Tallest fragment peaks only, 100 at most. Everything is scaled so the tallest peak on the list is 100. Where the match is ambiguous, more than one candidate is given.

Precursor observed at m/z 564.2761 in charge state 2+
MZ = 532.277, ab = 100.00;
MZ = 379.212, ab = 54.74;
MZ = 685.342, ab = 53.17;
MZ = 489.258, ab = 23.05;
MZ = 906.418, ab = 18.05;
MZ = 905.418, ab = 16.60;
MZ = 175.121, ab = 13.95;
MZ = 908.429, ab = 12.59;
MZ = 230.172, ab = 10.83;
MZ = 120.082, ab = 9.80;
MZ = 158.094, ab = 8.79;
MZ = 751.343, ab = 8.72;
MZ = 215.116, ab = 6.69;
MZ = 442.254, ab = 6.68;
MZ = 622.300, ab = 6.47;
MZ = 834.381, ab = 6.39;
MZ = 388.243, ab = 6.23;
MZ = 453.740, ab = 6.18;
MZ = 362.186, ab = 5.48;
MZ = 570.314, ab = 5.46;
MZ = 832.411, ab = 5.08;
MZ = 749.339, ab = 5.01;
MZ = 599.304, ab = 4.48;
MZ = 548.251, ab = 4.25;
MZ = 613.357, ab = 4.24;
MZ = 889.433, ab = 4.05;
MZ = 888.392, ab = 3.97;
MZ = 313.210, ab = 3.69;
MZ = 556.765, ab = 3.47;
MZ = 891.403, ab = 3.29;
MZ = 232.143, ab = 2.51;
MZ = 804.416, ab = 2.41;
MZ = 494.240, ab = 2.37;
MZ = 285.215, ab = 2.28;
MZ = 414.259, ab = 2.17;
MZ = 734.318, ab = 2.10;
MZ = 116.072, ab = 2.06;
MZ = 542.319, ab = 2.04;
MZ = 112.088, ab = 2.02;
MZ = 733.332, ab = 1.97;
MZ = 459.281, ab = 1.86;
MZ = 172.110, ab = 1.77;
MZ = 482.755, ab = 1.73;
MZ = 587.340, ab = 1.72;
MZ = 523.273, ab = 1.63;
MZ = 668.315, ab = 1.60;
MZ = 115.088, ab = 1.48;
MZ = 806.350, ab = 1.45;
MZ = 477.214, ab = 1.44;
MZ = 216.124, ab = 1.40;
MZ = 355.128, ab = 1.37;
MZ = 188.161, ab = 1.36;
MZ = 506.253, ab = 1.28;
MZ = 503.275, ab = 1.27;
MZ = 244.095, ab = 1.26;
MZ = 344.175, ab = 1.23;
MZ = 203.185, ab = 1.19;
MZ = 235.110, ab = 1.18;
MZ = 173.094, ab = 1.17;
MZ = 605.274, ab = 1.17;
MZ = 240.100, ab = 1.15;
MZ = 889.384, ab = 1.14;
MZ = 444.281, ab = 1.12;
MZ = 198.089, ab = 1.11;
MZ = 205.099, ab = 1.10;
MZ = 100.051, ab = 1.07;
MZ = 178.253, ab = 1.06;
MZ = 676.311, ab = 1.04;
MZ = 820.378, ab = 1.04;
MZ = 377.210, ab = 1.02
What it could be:
1. [TMT6plex]-M[Oxidation]EQDFGR (99%)
Modified residues: a TMT 6/10/11-plex tag on the N-terminus and oxidation on M1
Elemental formula: C44[13C]4H75N12[15N]O16S
Error: +8.5 ppm
Share of listed intensity explained: 66%
Backbone bonds with an ion: 6 of 6
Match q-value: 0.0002
Taxon: Desulfitobacterium hafniense
Neutral mass: 1126.538 Da
Order not fixed by the main ion series: none
Annotated peaks: [(112.088, "R-NH3 immonium"), (120.082, "F immonium"), (158.094, "y1-NH3"), (175.121, "y1"), (215.116, "y2-NH3"), (230.172, "whole tag"), (232.143, "y2"), (362.186, "y3-NH3"), (377.210, "b1"), (379.212, "y3"), (442.254, "b2-CH4SO"), (477.214, "y4-NH3"), (494.240, "y4"), (506.253, "b2"), (532.277, "p-CH4SO 2+"), (570.314, "b3-CH4SO"), (605.274, "y5-NH3"), (622.300, "y5"), (685.342, "b4-CH4SO"), (733.332, "y6-H2O"), (734.318, "y6-NH3"), (749.339, "b4"), (751.343, "y6"), (832.411, "b5-CH4SO"), (889.433, "b6-CH4SO")]

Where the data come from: Organism(s): Desulfitobacterium hafniense DCB-2. Sample details: strain: DCB-2; material: cells; extract: OFF-Gel peptide fraction; fraction: 01. Protease: trypsin. Data were collected with HCD fragmentation on Orbitrap Fusion Lumos.